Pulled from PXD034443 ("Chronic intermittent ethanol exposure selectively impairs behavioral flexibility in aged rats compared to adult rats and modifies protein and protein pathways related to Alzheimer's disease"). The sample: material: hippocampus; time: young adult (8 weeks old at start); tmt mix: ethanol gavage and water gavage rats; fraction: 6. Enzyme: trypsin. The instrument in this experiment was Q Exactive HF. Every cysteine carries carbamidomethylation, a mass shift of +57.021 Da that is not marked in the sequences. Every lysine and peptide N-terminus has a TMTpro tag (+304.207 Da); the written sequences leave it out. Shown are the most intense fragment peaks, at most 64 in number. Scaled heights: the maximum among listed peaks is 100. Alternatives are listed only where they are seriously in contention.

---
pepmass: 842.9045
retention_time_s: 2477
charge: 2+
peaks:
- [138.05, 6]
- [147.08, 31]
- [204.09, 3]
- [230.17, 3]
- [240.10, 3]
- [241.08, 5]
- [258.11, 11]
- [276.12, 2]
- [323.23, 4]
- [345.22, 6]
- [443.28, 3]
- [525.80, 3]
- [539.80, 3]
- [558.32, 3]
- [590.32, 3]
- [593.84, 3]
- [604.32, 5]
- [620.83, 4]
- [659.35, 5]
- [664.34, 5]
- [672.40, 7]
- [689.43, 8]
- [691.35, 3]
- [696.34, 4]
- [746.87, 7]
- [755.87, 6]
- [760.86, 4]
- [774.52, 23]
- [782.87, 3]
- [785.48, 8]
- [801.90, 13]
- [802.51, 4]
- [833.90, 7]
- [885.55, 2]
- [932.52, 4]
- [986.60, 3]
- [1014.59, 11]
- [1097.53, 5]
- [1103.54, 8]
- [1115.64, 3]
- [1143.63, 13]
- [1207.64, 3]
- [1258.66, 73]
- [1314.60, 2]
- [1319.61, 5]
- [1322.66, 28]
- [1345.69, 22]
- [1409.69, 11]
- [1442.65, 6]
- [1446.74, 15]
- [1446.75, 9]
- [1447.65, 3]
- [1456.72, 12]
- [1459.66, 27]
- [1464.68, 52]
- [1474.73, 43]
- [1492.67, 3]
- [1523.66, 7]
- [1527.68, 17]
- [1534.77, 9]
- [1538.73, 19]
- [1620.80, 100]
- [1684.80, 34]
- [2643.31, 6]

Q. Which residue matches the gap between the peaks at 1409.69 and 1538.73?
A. The step is 129.04; glutamate (E) has residue mass 129.04 and matches it.

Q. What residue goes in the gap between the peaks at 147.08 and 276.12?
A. Difference 129.04, in line with glutamate (E) (residue mass 129.04).

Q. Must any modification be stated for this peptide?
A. Yes. To be listed: oxidation on M5.

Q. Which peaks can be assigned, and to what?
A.
147.08 → y1 +Q
276.12 → y2 +E
689.43 → b3 +RVE
802.51 → b4 +I
539.80 → b6++ +M(+15.99)E
1207.64 → b7 +E
604.32 → b7++
1322.66 → b8 +D
1409.69 → b9 +S
1538.73 → b10 +E
258.11 → y2-H2O
672.40 → b3-NH3
785.48 → b4-NH3
885.55 → b5-CH4SO
932.52 → b5-NH3
1014.59 → b6-CH4SO
1143.63 → b7-CH4SO
1258.66 → b8-CH4SO
1345.69 → b9-CH4SO
696.34 → b9-H2O++
1474.73 → b10-CH4SO
760.86 → b10-H2O++
774.52 → a4
833.90 → precursor-H2O++
1684.80 → precursor

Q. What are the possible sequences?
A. RVEIM(+15.99)EEDSEQ - secure, 99%

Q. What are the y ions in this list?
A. y1 and y2.

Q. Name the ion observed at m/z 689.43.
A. The annotation at m/z 689.43 is b3, which stands for the first 3 residues (RVE), charge 1+.

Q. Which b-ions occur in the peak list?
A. b3, b4, b6, b7, b8, b9 and b10.